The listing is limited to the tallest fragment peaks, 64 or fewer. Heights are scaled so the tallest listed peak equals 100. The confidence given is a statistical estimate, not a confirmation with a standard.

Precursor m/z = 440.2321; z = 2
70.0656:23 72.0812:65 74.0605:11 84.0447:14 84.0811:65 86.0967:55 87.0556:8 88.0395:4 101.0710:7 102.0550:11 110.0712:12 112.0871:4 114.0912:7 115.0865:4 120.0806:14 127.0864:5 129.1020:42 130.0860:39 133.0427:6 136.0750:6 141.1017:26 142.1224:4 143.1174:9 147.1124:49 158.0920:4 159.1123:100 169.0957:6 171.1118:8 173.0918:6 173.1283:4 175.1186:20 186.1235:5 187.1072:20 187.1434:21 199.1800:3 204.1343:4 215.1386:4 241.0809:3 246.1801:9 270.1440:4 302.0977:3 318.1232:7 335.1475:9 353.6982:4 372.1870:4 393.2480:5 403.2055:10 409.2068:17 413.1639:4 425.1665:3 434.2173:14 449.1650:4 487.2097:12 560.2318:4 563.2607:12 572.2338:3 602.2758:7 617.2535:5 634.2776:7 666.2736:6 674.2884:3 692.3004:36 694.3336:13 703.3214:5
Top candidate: K(+57.02)GEDFVK
Chance of being right: 0.60
Next best: (+57.02)-KGEDFVK 0.30; something else 0.10
Localization is not certain.
Precursor neutral mass: 878.450 Da
Identified fragments for the first candidate: [(147.1124, "y1"), (246.1801, "y2"), (393.2480, "y3"), (694.3336, "y6"), (372.1870, "b3"), (487.2097, "b4"), (634.2776, "b5"), (129.1020, "y1-H2O"), (130.0860, "y1-NH3"), (617.2535, "b5-NH3"), (302.0977, "internal GED"), (449.1650, "internal GEDF"), (72.0812, "V immonium"), (84.0447, "E-H2O immonium"), (84.0811, "K-NH3 immonium"), (88.0395, "D immonium"), (102.0550, "E immonium"), (120.0806, "F immonium")]

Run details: The sample is from Mus musculus. Sample details: genotype: wild type. The proteins had been digested by trypsin. Measured on Q Exactive Plus (HCD).